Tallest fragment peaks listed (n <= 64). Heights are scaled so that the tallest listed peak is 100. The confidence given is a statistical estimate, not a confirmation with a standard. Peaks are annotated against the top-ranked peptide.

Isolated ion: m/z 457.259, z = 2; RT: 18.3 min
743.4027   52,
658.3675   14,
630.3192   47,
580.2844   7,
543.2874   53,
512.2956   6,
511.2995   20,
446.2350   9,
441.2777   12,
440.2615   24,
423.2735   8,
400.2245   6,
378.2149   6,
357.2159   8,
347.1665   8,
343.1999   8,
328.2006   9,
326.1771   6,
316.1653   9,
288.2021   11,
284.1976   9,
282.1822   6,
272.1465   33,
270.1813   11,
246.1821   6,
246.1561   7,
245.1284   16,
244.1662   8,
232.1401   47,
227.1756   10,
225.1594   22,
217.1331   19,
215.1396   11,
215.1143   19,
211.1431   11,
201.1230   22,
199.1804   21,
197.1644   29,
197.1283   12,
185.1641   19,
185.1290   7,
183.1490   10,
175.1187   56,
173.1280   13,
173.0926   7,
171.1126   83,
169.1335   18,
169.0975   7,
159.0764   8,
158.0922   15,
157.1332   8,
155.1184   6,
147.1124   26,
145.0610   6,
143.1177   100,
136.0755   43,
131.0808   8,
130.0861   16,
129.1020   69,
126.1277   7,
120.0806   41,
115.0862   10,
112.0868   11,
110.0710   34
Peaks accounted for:
mz,ion
112.0868,imm R-NH3
143.1177,a2
158.0922,y1-NH3
169.1335,internal-PV-CO
171.1126,b2
173.1280,internal-LS-CO
175.1187,y1
197.1283,internal-PV
201.1230,internal-LS
215.1143,y2-NH3
232.1401,y2
272.1465,y5²⁺
284.1976,b3
347.1665,y3
446.2350,y4
543.2874,y5
630.3192,y6
743.4027,y7
Likeliest peptide: AVLSPVDGR (confident, 99%)
Modifications: none | Calculated mass: 912.5029 Da | Explained intensity: 48% | Bond coverage: 7 of 8 | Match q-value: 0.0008 | Measured neutral mass: 912.503 Da

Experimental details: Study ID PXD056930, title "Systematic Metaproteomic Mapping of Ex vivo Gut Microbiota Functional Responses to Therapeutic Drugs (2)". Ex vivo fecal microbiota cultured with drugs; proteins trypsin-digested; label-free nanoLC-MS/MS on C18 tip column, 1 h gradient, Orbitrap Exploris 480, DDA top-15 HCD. Conditions of this sample: organism: human gut metagenome; material: feces (ex vivo cultured gut microbiota). Cleavage enzyme: trypsin. The fragmentation method was HCD, and the measurements were made on Orbitrap Exploris 480.